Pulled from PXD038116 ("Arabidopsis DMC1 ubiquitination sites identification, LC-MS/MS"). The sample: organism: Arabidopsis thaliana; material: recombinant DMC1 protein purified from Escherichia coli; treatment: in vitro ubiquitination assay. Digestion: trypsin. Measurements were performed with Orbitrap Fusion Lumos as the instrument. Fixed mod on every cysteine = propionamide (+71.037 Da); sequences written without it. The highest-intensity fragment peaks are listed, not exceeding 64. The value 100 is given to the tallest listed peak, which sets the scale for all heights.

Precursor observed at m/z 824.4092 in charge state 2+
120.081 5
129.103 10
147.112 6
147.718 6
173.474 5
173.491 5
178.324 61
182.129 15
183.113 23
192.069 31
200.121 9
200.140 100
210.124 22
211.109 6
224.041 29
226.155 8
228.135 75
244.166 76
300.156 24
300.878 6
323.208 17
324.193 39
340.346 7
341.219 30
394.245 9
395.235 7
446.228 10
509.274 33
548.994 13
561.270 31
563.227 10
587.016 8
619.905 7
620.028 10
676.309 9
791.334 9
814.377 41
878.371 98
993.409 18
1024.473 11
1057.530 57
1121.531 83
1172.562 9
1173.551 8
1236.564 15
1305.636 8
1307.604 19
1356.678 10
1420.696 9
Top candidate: QVIADPGGGM[+15.9949]FISDPK
Match probability: 99%
Other candidates: none
PTMs: oxidation on M10; Calculated mass: 1646.7974 Da; Precursor mass error: +3.9 ppm; Share of listed intensity explained: 63%; Cleavages seen: 8 of 15; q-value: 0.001; Neutral mass: 1646.804 Da; Order not fixed by the main ion series: Q1-V2, G7-I12, S13-D14
Peak labels:
  120.081 imm F
  129.103 y1-H2O
  147.112 y1
  200.140 a2
  210.124 b2-H2O
  211.109 b2-NH3
  226.155 y2-H2O
  228.135 b2
  244.166 y2
  300.156 internal IAD
  323.208 b3-H2O
  324.193 b3-NH3
  341.219 b3
  394.245 b4-H2O
  395.235 b4-NH3
  446.228 y4
  509.274 b5-H2O
  561.270 y11²⁺
  563.227 internal PGGGM[+15.9949]F
  1024.473 y10
  1057.530 y11-CH4SO
  1121.531 y11
  1172.562 y12-CH4SO
  1236.564 y12
  1307.604 y13
  1356.678 y14-CH4SO
  1420.696 y14